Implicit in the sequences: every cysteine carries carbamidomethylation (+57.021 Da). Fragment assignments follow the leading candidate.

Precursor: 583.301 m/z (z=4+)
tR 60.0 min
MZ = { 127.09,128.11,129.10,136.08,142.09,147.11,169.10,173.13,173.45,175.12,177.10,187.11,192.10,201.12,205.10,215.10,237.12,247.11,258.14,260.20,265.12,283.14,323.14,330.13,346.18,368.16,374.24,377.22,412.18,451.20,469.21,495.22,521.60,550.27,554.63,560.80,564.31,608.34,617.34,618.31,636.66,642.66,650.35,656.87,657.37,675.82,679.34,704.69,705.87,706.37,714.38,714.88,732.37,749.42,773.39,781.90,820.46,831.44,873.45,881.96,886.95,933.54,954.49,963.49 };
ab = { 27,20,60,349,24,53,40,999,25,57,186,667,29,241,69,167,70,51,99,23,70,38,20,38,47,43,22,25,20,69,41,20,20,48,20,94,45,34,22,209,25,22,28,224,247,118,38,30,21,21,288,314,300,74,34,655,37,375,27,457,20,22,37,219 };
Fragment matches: imm Y = 136.08, a2 = 173.13, y1 = 175.12, internal-GF-CO = 177.10, b2 = 201.12, internal-GF = 205.10, internal-YT-CO = 237.12, internal-YT-H2O = 247.11, b3 = 258.14, internal-YT = 265.12, internal-GFY = 368.16, internal-FYT = 412.18, internal-GFYT = 469.21, y13 3+ = 521.60, b5-H2O = 550.27, y14 3+ = 554.63, y9 2+ = 560.80, y5 = 617.34, y10 2+ = 618.31, y16 3+ = 642.66, y11 2+ = 675.82, y12 2+ = 732.37, y13-NH3 2+ = 773.39, y13 2+ = 781.90, y14 2+ = 831.44, y15-NH3 2+ = 873.45, y15 2+ = 881.96, y16-H2O 2+ = 954.49, y16 2+ = 963.49
Likeliest peptide: SLGFYTVVIDDREAFANKER (0.70); alternatively SLGFYTVVLDDREAFANKER (0.30)
The I/L forms fit the peaks equally well.

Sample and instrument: Species listed for the study: Sulfurospirillum multivorans and Sulfurospirillum cavolei NBRC 109482. Experimental condition: material: cells; extract: crude extract, short SDS gel cleanup. The digestion used trypsin. Recorded with HCD fragmentation (instrument: Orbitrap Fusion).